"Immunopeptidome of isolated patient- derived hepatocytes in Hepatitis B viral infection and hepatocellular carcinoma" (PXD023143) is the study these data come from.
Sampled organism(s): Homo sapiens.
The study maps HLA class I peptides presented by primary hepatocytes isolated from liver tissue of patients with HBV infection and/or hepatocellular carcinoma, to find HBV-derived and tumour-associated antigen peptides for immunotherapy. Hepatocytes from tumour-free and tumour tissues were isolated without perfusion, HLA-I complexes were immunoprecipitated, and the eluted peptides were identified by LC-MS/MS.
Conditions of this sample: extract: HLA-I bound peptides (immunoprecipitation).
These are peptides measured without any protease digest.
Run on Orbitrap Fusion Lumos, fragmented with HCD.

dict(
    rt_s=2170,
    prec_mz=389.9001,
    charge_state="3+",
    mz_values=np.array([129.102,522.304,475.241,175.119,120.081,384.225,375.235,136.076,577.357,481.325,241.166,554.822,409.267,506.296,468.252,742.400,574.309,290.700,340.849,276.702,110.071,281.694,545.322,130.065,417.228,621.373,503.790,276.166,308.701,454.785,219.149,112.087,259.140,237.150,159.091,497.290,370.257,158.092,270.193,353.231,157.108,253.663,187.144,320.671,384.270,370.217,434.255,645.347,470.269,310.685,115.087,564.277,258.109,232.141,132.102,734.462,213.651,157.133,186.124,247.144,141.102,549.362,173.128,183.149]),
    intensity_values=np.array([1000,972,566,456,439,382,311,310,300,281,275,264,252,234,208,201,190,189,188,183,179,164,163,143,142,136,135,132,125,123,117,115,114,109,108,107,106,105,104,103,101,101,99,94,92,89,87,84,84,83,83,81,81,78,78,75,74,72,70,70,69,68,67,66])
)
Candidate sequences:
1. RIRPAVGWGR, high, 99%
Mods: none | Chemical formula: C52H86N20O11 | Theoretical neutral mass: 1166.6785 Da | Precursor error: -0.0 ppm | Share of listed intensity explained: 30% | Species: Homo sapiens | Neutral mass: 1166.678 Da | Order not shown by the fragments: G7-W8
Marked peaks: imm(R-NH3) = 112.09, y1-H2O = 157.11, y1-NH3 = 158.09, imm(W) = 159.09, y1 = 175.12, b3++ = 213.65, y2 = 232.14, b4-NH3++ = 253.66, b2 = 270.19, prec-NH3+++ = 384.23, b3-NH3 = 409.27, y4 = 475.24, b9++ = 497.29, y9++ = 506.30, y5 = 574.31, b5-NH3 = 577.36, y6 = 645.35, y7 = 742.40
Probably mixed in: RLM[Oxidation]KVFVTR (3+), giving y2 = 276.17, y3 = 375.24, b3 = 417.23, y4 = 522.30, b4 = 545.32, y5 = 621.37